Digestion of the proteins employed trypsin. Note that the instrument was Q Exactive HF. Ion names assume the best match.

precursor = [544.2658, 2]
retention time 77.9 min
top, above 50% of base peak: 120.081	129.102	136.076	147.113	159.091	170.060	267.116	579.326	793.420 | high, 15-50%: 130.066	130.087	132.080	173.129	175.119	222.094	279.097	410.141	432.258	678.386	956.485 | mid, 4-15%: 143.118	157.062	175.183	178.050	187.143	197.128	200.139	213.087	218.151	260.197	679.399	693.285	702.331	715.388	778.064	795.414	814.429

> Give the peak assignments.
y1 at 175.119; y4 at 432.258; y5 at 579.326; y7 at 793.420; y8 at 956.485; b3 at 410.141; a2 at 267.116; internal-YD at 279.097; imm F at 120.081; imm Y at 136.076

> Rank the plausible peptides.
MYDVFGSIR - confident

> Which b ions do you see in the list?
b3.

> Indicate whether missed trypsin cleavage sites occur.
None present.

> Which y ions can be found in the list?
y1, y4, y5, y7 and y8.